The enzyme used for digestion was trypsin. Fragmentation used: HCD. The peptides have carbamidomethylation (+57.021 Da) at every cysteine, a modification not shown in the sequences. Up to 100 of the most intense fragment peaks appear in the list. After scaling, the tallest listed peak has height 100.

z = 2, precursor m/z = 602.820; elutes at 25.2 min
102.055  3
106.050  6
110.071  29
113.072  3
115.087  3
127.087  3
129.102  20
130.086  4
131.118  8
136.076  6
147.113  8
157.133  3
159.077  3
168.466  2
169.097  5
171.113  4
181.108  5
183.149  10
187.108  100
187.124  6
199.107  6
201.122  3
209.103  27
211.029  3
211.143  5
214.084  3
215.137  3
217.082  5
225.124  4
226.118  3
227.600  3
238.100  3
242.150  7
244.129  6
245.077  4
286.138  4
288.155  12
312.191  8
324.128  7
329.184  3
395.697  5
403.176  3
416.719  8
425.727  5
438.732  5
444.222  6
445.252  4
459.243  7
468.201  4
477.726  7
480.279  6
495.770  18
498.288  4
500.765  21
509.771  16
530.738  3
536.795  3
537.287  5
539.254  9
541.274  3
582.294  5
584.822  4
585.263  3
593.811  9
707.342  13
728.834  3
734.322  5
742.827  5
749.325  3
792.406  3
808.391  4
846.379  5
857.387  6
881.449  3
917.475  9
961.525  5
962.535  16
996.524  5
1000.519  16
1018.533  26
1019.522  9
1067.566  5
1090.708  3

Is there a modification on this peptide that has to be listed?
Modifications to report: none.

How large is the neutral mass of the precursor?
Neutral mass: 1203.625 Da; formula: (m/z − 1.00728) × 2.

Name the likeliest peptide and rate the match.
HADSKPAPLTPA, very strong, 99%

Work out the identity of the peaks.
| m/z | ion |
|---|---|
| 110.071 | imm(H) |
| 169.097 | y2-H2O+ |
| 171.113 | int. TP-CO |
| 181.108 | a2+ |
| 183.149 | int. PL-CO |
| 187.108 | y2+ |
| 199.107 | int. TP |
| 209.103 | b2+ |
| 211.143 | int. PL |
| 215.137 | int. LT |
| 288.155 | y3+ |
| 312.191 | int. PLT |
| 324.128 | b3+ |
| 459.243 | b9++ |
| 480.279 | y5-H2O+ |
| 498.288 | y5+ |
| 500.765 | b10-H2O++ |
| 509.771 | b10++ |
| 539.254 | b5+ |
| 593.811 | p-H2O++ |
| 707.342 | b7+ |
| 917.475 | b9+ |
| 996.524 | y10+ |
| 1000.519 | b10-H2O+ |
| 1018.533 | b10+ |
| 1067.566 | y11+ |

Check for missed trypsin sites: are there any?
None present.